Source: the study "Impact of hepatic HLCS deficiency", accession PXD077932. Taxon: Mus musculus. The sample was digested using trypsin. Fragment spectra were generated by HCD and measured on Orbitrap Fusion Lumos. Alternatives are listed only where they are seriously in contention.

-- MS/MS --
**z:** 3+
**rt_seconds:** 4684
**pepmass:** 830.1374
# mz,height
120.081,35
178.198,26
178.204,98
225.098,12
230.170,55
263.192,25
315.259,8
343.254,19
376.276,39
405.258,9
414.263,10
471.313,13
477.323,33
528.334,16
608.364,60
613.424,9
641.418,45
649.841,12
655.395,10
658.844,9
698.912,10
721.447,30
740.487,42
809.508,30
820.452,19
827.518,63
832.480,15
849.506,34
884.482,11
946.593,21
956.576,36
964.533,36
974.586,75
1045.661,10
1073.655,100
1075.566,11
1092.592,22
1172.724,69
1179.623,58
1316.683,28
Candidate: [TMT6plex]-LQGLVSFVVHSQDQIMTK[TMT6plex] (99%)
Modifications: a TMT 6/10/11-plex tag on the N-terminus and a TMT 6/10/11-plex tag on K18 | Formula: C106[13C]8H188N26[15N]2O31S | Monoisotopic mass: 2487.3925 Da | Intensity explained: 87% | Protein match: Glycine N-acyltransferase (Glyat, Q91XE0) | Location: 239-256 | Protein's organism: Mus musculus | Order not fixed by the main ion series: none
Fragment matches: y1 376.276 | y2 477.323 | y3 608.364 | y4 721.447 | y5 849.506 | y6 964.533 | y7 1092.592 | y8 1179.623 | y9 1316.683 | y9 2+ 658.844 | b1 343.254 | b2 471.313 | b3 528.334 | b4 641.418 | b5 740.487 | b6 827.518 | b7 974.586 | b8 1073.655 | b9 1172.724 | b10 2+ 655.395 | b11 2+ 698.912 | b13 2+ 820.452 | b14 2+ 884.482 | y5-NH3 832.480 | y7-NH3 1075.566 | y9-H2O 2+ 649.841 | b6-H2O 809.508 | b7-H2O 956.576 | a1 315.259 | a4 613.424 | a7 946.593 | a8 1045.661 | int HS 225.098 | immonium F 120.081 | cleaved tag 230.170